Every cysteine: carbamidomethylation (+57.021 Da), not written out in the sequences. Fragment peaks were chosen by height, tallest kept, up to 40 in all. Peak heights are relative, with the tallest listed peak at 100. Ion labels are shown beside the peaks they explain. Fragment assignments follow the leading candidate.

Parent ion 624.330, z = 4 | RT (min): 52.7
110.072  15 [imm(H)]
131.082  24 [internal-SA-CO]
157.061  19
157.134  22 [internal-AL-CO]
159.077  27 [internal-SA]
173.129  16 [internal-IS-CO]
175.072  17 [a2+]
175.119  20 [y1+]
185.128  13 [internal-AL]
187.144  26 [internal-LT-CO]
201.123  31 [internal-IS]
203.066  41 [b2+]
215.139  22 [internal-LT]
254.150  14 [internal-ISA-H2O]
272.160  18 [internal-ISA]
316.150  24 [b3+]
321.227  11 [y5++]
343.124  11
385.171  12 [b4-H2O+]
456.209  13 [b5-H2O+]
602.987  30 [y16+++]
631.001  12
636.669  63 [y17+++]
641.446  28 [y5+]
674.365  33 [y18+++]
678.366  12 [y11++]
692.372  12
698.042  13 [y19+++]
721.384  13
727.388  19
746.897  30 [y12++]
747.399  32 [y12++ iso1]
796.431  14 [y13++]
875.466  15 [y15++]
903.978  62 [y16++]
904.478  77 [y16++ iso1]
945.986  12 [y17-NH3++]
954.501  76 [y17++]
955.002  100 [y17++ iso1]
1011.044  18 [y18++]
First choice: SDISALTGGTVHLDEDQNPIKKR - very strong, 99%
Modifications: none
Elemental formula: C105H176N32O38
Calculated monoisotopic mass: 2493.2823 Da
Bonds covered: 12 of 22

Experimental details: The biological material was derived from Homo sapiens. Sample details: extract: whole proteome; method: triplex SILAC (light/medium/heavy), basic reversed-phase fractionation, Q Exactive; silac mix: light DMSO, medium lenalidomide 1 uM, heavy lenalidomide 10 uM; fraction: 07. Acquired with HCD fragmentation.